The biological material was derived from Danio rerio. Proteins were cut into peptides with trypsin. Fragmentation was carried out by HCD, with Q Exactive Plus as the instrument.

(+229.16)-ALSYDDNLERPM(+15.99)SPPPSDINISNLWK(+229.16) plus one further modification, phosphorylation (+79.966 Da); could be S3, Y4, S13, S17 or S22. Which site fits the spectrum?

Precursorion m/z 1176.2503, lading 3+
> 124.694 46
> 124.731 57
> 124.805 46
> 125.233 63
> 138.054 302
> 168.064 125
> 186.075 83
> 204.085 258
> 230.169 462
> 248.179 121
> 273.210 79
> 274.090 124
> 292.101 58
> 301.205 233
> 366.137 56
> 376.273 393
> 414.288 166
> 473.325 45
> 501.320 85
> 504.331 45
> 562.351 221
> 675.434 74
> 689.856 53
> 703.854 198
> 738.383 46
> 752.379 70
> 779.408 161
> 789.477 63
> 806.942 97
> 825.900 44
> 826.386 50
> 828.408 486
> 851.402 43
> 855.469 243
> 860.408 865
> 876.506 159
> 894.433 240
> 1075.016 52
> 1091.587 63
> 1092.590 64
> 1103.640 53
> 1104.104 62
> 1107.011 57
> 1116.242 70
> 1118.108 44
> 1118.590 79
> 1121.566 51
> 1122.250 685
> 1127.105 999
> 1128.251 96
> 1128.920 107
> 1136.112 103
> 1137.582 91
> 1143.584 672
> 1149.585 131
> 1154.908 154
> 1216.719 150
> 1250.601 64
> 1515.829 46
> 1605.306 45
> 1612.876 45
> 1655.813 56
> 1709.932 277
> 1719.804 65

A modification at S13 accounts for y(12)++ at 806.942, y(13)++ at 855.469 and y(13)+ at 1709.932, whereas one at S17 does not. A modification at S13 accounts for b(10)++ at 703.854, b(5)+ at 779.408 and b(6)+ at 894.433, whereas one at Y4 does not. Agreement with y(13)++ at 855.469, y(5)+ at 876.506 and y(13)+ at 1709.932 is found for S13 but not for S22. site: S13 | peptide: (+229.16)-ALSYDDNLERPM(+15.99)S(+79.97)PPPSDINISNLWK(+229.16).

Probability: 0.99
Labelled peaks: {"230.17": "intact tag", "273.21": "a(1)+", "301.21": "b(1)+", "376.27": "y(1)+", "414.29": "b(2)+", "473.33": "a(3)+", "501.32": "b(3)+", "562.35": "y(2)+", "675.43": "y(3)+", "703.85": "b(10)++", "752.38": "b(11)++", "779.41": "b(5)+", "789.48": "y(4)+", "806.94": "y(12)++", "825.90": "b(12)++", "855.47": "y(13)++", "860.41": "b(13)-H3PO4++", "876.51": "y(5)+", "894.43": "b(6)+", "1103.64": "y(7)+", "1107.01": "b(18)-H3PO4++", "1121.57": "b(8)+", "1143.58": "prec-H3PO4+++", "1154.91": "prec-CH4SO+++", "1216.72": "y(8)+", "1250.60": "b(9)+", "1515.83": "y(11)+", "1612.88": "y(12)+", "1709.93": "y(13)+", "1719.80": "b(13)-H3PO4+"}